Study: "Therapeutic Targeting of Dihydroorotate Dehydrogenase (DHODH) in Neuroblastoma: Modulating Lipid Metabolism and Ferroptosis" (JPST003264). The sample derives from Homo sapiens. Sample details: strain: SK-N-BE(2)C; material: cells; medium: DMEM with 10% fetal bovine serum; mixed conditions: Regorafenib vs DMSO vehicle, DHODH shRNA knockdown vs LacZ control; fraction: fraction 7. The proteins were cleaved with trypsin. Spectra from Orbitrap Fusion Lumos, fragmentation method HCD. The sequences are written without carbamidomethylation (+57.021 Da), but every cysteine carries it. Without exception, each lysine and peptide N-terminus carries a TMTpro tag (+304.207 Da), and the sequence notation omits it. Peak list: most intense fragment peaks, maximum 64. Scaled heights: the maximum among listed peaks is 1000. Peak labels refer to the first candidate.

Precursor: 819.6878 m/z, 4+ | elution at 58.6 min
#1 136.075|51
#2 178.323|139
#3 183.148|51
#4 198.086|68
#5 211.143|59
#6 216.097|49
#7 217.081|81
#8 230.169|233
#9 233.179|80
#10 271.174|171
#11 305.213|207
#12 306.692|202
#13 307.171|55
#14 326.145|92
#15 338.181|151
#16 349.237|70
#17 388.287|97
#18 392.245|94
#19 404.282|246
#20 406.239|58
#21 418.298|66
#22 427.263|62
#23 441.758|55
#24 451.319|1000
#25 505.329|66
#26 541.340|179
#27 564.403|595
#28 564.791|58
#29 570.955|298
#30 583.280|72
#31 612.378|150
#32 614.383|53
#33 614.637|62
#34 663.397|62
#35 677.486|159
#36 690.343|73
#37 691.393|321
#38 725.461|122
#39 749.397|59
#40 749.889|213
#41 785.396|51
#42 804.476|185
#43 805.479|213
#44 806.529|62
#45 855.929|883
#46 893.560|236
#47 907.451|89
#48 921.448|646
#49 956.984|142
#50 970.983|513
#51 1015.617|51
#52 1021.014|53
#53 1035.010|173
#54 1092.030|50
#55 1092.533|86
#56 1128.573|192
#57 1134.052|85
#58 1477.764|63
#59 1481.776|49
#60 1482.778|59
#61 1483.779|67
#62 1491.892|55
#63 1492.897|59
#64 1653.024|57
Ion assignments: 451.319 is y1, 564.403 is y2, 677.486 is y3, 806.529 is y4, 893.560 is y5, 404.282 is b1, 541.340 is b2, 271.174 is b2++, 612.378 is b3, 306.692 is b3++, 725.461 is b4, 427.263 is b5++, 1128.573 is b7, 564.791 is b7++, 749.889 is b10++, 855.929 is b12++, 570.955 is b12+++, 921.448 is b13++, 614.637 is b13+++, 970.983 is b14++, 1035.010 is b15++, 690.343 is b15+++, 1092.030 is b16++, 1134.052 is b17-NH3++, 198.086 is int. NT-H2O, 216.097 is int. NT, 217.081 is int. SE, 305.213 is cleaved tag, 1092.533 is b16++ M+1
Top candidate: VHAIQCDVRDPDMVQNTVSELIK
How sure: near certain
Chemical formula: C128[13C]14H237N35[15N]4O44S2
Monoisotopic mass: 3274.7299 Da
Explained intensity: 69%
Bonds covered: 17 of 22
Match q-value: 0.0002
Order not shown by the fragments: C6-D7, V8-D10, P11-D12, T17-V18